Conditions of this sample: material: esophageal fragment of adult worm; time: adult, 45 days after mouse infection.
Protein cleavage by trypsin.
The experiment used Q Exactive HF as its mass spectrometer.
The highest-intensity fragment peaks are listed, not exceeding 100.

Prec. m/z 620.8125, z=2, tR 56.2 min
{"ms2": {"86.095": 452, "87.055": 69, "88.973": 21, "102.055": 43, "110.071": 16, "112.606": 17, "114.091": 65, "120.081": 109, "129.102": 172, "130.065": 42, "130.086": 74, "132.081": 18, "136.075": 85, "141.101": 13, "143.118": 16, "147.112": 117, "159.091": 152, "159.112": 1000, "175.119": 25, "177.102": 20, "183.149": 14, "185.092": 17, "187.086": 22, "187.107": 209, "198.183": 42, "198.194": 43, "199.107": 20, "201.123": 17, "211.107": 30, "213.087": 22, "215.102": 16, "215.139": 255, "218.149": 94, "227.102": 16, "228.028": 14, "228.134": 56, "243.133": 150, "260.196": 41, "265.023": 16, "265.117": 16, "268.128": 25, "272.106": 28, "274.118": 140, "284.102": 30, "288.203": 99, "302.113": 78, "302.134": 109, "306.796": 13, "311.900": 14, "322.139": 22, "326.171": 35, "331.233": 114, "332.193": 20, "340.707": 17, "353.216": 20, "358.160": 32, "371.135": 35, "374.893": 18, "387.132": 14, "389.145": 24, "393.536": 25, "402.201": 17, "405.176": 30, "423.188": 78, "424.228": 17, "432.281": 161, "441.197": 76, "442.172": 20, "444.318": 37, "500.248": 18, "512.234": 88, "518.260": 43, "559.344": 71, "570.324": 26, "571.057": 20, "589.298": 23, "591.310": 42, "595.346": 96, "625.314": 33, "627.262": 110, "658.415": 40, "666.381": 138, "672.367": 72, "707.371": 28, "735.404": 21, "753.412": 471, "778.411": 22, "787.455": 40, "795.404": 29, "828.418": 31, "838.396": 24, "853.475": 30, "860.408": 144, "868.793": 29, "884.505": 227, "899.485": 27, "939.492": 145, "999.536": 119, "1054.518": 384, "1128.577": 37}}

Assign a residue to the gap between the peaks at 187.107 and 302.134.
The spacing of 115.027 matches aspartate (D), whose residue mass is 115.027.

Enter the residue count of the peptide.
Residues: 11.

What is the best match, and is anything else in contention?
SVDWSAYTLAK
Chance of being right: 99%

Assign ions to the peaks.
  86.095 Imm-L/I
  129.102 y_1-H2O
  130.086 y_1-NH3
  136.075 Imm-Y
  147.112 y_1
  159.091 Imm-W
  159.112 a_2
  187.107 b_2
  201.123 y_2-NH3
  215.102 int VD
  215.139 int TL
  218.149 y_2
  265.117 int YT
  274.118 int WS
  302.113 int DW
  302.134 b_3
  322.139 int SAY
  331.233 y_3
  371.135 int DWS-H2O
  389.145 int DWS
  423.188 int SAYT
  432.281 y_4
  595.346 y_5
  666.381 y_6
  735.404 y_7-H2O
  753.412 y_7
  939.492 y_8
  1054.518 y_9
Probably co-isolated: LEDPEVDAILK (2+), giving b_2 243.133, y_2 260.196, b_3 358.160, y_4 444.318, y_5 559.344, y_6 658.415, y_7 787.455, y_8 884.505, y_9 999.536, y_10 1128.577